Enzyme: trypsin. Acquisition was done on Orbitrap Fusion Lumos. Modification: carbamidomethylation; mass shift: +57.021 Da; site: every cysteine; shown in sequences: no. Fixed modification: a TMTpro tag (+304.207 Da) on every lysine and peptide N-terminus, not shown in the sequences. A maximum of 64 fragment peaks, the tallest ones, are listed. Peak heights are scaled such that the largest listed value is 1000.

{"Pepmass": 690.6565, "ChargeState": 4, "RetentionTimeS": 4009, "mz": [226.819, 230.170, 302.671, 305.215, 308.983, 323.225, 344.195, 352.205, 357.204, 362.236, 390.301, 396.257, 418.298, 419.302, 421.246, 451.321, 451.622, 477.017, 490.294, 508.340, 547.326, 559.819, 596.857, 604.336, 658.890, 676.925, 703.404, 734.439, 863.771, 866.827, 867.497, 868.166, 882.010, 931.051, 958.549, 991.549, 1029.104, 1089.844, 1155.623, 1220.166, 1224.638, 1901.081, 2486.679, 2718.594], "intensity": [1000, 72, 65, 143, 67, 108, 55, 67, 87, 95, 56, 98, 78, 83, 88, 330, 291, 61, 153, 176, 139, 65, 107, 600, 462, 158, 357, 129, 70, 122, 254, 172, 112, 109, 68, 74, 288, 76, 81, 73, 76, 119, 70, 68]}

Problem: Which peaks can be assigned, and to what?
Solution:
| m/z | ion |
|---|---|
| 451.321 | y1 |
| 396.257 | y4²⁺ |
| 676.925 | y6²⁺ |
| 451.622 | y6³⁺ |
| 734.439 | y7²⁺ |
| 931.051 | y10²⁺ |
| 1029.104 | y12²⁺ |
| 362.236 | b1 |
| 490.294 | b2 |
| 604.336 | b3 |
| 703.404 | b4 |
| 305.215 | whole tag |

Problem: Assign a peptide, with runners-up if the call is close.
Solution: GQNVPVVFFN[Deamidated]KEPSRK 0.99

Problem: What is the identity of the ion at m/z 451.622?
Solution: Assignment for m/z 451.622: y6³⁺, i.e. the last 6 residues (KEPSRK), charge 3+.

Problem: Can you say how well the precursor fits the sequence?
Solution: With a calculated m/z of 690.6561, the error comes to +0.6 ppm.

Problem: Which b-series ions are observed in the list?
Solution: b1, b2, b3 and b4.

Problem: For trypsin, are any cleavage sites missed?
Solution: It contains 2, located after K11 and R15.